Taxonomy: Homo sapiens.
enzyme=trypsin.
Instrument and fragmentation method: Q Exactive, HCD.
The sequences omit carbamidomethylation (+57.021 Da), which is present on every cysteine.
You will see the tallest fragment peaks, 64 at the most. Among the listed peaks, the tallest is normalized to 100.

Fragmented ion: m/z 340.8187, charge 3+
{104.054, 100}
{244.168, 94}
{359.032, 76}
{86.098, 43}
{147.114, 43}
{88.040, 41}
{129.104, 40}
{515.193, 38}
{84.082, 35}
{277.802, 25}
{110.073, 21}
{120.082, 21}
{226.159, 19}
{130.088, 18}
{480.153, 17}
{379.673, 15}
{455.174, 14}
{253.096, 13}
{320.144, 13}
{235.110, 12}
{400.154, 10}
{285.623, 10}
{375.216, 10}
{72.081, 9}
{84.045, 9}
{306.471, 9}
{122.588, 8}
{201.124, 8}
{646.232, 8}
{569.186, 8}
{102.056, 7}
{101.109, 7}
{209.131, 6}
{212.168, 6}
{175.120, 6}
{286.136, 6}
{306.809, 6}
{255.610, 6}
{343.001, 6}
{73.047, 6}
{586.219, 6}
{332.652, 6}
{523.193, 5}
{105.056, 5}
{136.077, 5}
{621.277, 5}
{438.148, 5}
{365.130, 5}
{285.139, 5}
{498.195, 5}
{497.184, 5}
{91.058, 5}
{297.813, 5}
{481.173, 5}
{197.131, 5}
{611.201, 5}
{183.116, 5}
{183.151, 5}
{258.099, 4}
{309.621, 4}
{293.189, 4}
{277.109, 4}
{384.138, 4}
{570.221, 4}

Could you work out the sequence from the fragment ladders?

The precursor sits at m/z 340.8187 with charge 3+, so the neutral mass is 1019.434 Da.

y series (read from the C-terminus; start 19.018, water plus a proton):
y1 147.114: +128.096 = K
y2 244.168: +97.054 = P
y3 375.216: +131.048 = M
y5 621.277: +246.061 = a gap that may be D + M (this step gives no order)
Delta (MH+ - last y): 399.16 = a stretch of undetermined residues

b series | from N-terminus | start H+ (1.007):
b? 515.193: +514.186 = a stretch of undetermined residues
b? 646.232: +131.039 = M
From the final b ion to the whole peptide (MH+ minus water): 356.20 = a stretch of undetermined residues

Joining the ladders at b 515.193 and y 621.277: 115.02 = D

Reading, N- to C-terminus: [399.16 Da]DMMPK (unresolved stretches are given as masses).

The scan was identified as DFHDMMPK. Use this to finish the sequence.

399.16: DFH, 399.154 by calculation
Total: 1019.420 Da calculated, 1019.434 Da from the precursor.

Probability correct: 99%
Ion assignments:
m/z 104.054: imm M
m/z 244.168: y2
m/z 147.114: y1
m/z 88.040: a1
m/z 129.104: y1-H2O
m/z 515.193: b4
m/z 84.082: imm K-NH3
m/z 110.073: imm H
m/z 120.082: imm F
m/z 130.088: y1-NH3
m/z 379.673: y6++
m/z 253.096: internal HD
m/z 235.110: a2
m/z 375.216: y3
m/z 122.588: y2++
m/z 646.232: b5
m/z 101.109: imm K
m/z 105.056: imm M M+1
m/z 621.277: y5
m/z 285.139: internal FH
m/z 497.184: b4-H2O
m/z 258.099: b4++
m/z 384.138: internal HDM